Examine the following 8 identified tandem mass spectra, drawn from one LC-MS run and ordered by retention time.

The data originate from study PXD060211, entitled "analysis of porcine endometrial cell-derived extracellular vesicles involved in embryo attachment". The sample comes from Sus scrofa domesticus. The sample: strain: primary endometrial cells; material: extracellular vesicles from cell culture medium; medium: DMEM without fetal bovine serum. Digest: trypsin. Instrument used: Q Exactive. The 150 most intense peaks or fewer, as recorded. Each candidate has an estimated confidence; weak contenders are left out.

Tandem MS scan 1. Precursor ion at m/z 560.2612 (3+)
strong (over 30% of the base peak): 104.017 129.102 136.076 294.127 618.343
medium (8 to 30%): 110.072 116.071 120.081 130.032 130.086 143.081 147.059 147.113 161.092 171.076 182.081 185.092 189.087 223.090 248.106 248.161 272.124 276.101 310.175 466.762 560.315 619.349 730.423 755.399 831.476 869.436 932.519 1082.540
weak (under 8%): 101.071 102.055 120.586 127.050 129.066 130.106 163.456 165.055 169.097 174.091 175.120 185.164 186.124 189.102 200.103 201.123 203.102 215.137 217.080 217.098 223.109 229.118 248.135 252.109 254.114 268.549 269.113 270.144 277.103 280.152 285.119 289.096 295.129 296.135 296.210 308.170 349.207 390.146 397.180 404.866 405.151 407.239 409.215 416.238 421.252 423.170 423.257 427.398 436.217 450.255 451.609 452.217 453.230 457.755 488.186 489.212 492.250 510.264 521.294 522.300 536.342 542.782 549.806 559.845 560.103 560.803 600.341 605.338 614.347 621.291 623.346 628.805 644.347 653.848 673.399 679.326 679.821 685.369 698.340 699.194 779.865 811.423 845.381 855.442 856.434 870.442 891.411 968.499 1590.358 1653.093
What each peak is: y1 +K (147.11); y2 +T (248.16); y3 +T (349.21); y4 +T (450.26); y5 +A (521.29); y6 +P (618.34); y7 +H (755.40); y8 +N (869.44); y9 +V (968.50); y10 +N (1082.54); y11(2+) +C[+71.0371] (628.81); y12(2+) +T (679.33); b3 +C[+71.0371]FT (423.17); y1-H2O (129.10); y1-NH3 (130.09); y2-NH3(2+) (116.07); y6-H2O (600.34); b3-H2O (405.15); a1 (147.06); a2 (294.13); internal PAT (270.14); internal TC[+71.0371]N (390.15); internal TC[+71.0371]NV (489.21); imm(H) (110.07); imm(F) (120.08); y1-H2O iso1 (130.11); a2 iso1 (295.13); y6 iso1 (619.35); y8 iso1 (870.44)
Peptide call: C[+71.0371]FTC[+71.0371]NVNHPATTTK [0.90]
Probable second peptide in the scan: STTTGHLIYK, charge 2, m/z 560.80; its peaks: b2 (189.09); y2 (310.18); y3 (423.26); y4 (536.34); y5 (673.40); b7 (698.34); y6 (730.42); b8 (811.42); y7 (831.48); y8 (932.52)

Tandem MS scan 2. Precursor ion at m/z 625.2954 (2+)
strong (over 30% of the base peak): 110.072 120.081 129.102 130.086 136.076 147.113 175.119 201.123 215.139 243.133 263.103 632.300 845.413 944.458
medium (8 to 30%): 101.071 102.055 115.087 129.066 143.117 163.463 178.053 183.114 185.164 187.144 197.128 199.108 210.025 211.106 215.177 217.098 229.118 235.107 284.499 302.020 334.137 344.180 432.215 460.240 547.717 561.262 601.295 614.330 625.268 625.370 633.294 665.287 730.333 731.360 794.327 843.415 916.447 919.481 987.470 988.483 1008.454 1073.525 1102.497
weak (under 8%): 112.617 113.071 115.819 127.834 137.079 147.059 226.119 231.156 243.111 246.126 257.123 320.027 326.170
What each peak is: y1 +R (175.12); y3 +QE (432.22); y4 +E (561.26); y5 +A (632.30); y6 +V (731.36); y7 +N (845.41); y8 +A (916.45); y9 +A (987.47); y10 +D (1102.50); b2 +FD (263.10); b3 +A (334.14); a2 (235.11); internal AAN (257.12); imm(Q) (101.07); imm(E) (102.06); imm(F) (120.08)
Peptide call: FDAANVAEQER [0.99]

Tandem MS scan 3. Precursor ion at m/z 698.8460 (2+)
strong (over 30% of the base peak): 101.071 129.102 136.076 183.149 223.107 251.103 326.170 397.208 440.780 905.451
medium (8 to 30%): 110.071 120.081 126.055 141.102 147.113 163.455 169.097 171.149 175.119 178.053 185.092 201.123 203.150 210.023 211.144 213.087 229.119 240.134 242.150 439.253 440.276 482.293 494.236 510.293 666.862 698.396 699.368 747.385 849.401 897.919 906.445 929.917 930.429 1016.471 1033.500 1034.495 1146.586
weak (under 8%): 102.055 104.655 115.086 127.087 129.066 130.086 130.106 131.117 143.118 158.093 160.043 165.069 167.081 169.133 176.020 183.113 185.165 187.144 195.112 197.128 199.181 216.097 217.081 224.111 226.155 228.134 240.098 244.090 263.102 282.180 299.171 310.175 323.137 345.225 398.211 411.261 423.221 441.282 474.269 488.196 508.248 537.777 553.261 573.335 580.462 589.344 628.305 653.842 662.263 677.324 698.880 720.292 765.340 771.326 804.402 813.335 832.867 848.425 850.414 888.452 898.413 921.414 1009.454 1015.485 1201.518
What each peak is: y1 +R (175.12); y3 +GL (345.23); y4 +E (474.27); y5 +V (573.34); y6 +C[+71.0371] (747.39); y7 +T (848.43); y8 +G (905.45); y9 +Q (1033.50); y10 +L (1146.59); b2 +SY (251.10); y1-NH3 (158.09); y9-H2O (1015.49); y9-NH3 (1016.47); y9-H2O(2+) (508.25); a2 (223.11); internal LQG (299.17); imm(Q) (101.07); imm(E) (102.06); imm(Y) (136.08); a2 iso1 (224.11); y9 iso1 (1034.50)
Peptide call: SYLQGTC[+71.0371]VEGLR [0.90]

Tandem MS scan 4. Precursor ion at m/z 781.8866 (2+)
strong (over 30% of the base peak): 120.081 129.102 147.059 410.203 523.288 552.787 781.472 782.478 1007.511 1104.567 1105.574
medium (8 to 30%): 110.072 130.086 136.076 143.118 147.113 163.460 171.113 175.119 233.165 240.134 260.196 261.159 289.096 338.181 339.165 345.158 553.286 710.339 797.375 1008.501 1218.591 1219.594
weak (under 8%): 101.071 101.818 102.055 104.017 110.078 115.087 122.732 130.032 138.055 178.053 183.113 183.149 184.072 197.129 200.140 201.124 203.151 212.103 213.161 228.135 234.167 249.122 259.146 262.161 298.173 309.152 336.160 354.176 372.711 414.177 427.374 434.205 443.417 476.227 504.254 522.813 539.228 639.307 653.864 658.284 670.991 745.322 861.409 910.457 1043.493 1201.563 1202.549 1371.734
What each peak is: y1 +R (175.12); y2 +Y (338.18); y5 +ATE (639.31); y6 +A (710.34); y7 +S (797.38); y8 +L (910.46); y9 +P (1007.51); y9(2+) (504.25); y10 +P (1104.57); y10(2+) (552.79); y11 +N (1218.59); b2 +GL (171.11); b3 +C[+71.0371] (345.16); y11-NH3 (1201.56); b5-NH3 (539.23); a2 (143.12); internal LS-H2O (183.11); internal LS (201.12); internal NP (212.10); internal C[+71.0371]N (289.10); internal PLS (298.17); internal NPP (309.15); imm(E) (102.06); imm(Y) (136.08); y10(2+) iso1 (553.29); y10 iso1 (1105.57); y11 iso1 (1219.59)
Peptide call: GLC[+71.0371]NPPLSAATEYR [0.90]

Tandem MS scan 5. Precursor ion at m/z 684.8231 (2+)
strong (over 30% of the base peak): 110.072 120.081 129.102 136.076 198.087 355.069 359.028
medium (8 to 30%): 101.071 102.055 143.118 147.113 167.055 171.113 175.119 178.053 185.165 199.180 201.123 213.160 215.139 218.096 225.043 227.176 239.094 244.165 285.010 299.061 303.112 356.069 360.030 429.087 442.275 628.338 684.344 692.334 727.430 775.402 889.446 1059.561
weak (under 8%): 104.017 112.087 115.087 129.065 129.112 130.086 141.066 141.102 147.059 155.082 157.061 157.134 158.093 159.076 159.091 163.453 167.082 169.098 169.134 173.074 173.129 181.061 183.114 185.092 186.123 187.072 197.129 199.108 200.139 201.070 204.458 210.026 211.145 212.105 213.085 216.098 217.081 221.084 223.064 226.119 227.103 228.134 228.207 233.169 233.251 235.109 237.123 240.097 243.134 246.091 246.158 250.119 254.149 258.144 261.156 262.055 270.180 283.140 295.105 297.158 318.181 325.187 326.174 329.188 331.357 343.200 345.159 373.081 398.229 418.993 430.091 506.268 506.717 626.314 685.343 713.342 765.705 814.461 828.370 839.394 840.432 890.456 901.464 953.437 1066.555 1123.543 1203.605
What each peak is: y1 +R (175.12); y2 +A (246.16); y4 +LM[+15.9949] (506.27); y6 +AD (692.33); y7 +F (839.39); y8 +N (953.44); y9 +L (1066.56); y10 +G (1123.54); b2 +AC[+71.0371] (246.09); b3 +G (303.11); y1-NH3 (158.09); y4-CH4SO (442.28); y6-CH4SO (628.34); y7-CH4SO (775.40); y8-CH4SO (889.45); y10-CH4SO (1059.56); a2 (218.10); imm(R-NH3) (112.09); imm(F) (120.08); imm(R) (129.11); y8-CH4SO iso1 (890.46)
Peptide call: AC[+71.0371]GLNFADLM[+15.9949]AR [0.90]

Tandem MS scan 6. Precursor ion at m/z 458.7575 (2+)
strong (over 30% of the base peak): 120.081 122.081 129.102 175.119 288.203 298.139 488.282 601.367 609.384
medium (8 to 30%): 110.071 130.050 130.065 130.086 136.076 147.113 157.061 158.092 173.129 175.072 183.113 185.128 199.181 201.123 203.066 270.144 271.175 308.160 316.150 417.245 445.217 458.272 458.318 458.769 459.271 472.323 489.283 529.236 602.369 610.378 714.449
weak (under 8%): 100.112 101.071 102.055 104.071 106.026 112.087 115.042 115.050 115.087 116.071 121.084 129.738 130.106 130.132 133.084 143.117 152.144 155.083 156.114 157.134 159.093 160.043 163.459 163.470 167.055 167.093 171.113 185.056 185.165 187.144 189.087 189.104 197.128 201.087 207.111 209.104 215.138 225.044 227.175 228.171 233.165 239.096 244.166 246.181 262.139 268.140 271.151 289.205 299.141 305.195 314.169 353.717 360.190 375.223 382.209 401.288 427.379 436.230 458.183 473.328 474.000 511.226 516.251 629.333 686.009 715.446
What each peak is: y1 +R (175.12); y2 +L (288.20); y3 +E (417.25); y4 +A (488.28); y5 +L (601.37); y6 +L (714.45); b2 +DS (203.07); b3 +L (316.15); y1-NH3 (158.09); y2-NH3 (271.18); b2-H2O (185.06); b3-H2O (298.14); a2 (175.07); internal LA-CO (157.13); internal SL-CO (173.13); internal SL-H2O (183.11); internal LA (185.13); internal LL-CO (199.18); internal AE (201.09); internal SL (201.12); internal LL (227.18); internal LAE (314.17); imm(E) (102.06); imm(R-NH3) (112.09); y2 iso1 (289.21); b3-H2O iso1 (299.14); y4 iso1 (489.28); y5 iso1 (602.37); y6 iso1 (715.45)
Peptide call: DSLLAELR [0.99]

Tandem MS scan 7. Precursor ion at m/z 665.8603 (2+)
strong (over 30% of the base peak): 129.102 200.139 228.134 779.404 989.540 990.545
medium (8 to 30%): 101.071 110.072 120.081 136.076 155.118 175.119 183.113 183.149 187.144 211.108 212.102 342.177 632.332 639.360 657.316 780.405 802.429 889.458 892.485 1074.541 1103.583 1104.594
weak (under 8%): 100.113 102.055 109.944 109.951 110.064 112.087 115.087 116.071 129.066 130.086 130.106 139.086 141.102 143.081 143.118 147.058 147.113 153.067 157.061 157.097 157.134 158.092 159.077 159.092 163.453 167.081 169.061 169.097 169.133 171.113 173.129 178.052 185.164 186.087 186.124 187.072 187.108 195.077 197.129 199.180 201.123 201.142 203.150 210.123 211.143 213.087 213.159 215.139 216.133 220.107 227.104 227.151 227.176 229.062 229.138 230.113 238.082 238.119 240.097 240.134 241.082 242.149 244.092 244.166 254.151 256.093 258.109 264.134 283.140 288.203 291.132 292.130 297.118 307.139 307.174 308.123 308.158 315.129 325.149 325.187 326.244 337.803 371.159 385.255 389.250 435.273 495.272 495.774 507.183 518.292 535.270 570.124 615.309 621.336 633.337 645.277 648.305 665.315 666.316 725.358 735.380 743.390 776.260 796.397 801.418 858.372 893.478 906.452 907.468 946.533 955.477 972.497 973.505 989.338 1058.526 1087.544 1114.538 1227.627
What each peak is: y1 +R (175.12); y2 +L (288.20); y3 +T (389.25); y4 +E (518.29); y5 +N (632.33); y6 +F (779.40); y7 +I (892.49); y8 +P (989.54); y8(2+) (495.27); y9 +N (1103.58); b2 +NL (228.13); b3 +N (342.18); y1-NH3 (158.09); y5-NH3 (615.31); y5-NH3(2+) (308.16); b2-H2O (210.12); b2-NH3 (211.11); b3-NH3 (325.15); b7-NH3 (796.40); a2 (200.14); internal PI-CO (183.15); internal TL-CO (187.14); internal TL-H2O (197.13); internal PI (211.14); internal NP (212.10); internal TL (215.14); internal NE (244.09); internal LNP (325.19); imm(E) (102.06); imm(R-NH3) (112.09); imm(F) (120.08); a2 iso1 (201.14); b2 iso1 (229.14); y8(2+) iso1 (495.77); y5 iso1 (633.34); y6 iso1 (780.41); y8 iso1 (990.55); y9 iso1 (1104.59)
Peptide call: NLNPIFNETLR [0.99]

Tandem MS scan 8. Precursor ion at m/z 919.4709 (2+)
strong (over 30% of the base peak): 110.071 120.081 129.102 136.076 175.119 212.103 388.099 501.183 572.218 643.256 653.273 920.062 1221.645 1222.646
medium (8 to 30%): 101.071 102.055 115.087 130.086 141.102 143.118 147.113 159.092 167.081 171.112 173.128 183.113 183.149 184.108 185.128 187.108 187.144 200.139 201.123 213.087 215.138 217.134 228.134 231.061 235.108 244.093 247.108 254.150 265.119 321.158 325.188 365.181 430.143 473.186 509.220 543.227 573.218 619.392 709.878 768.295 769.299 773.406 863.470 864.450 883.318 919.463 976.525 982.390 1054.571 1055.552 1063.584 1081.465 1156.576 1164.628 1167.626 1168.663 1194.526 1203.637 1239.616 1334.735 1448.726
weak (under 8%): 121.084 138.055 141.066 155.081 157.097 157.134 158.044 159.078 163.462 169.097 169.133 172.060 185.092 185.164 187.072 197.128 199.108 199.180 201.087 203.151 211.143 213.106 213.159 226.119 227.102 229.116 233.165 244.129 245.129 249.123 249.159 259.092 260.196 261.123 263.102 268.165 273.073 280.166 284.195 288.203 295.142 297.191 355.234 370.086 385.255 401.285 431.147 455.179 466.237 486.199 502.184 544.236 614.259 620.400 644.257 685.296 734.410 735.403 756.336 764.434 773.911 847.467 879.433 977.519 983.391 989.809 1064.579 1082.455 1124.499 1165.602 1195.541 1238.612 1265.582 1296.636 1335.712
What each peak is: y1 +R (175.12); y2 +L (288.20); y3 +L (401.29); y5 +AF (619.39); y6 +D (734.41); y7 +E (863.47); y9 +SL (1063.58); y10 +T (1164.63); y11 +G (1221.65); y12 +L (1334.74); y11-H2O (1203.64); b4-H2O (486.20); a1 (102.06); a2 (265.12); internal PNL (325.19); imm(F) (120.08); imm(Y) (136.08); imm(F) iso1 (121.08); y5 iso1 (620.40); y9 iso1 (1064.58); y11 iso1 (1222.65)
Peptide call: EYPNLGTSLEDAFLLR [0.99]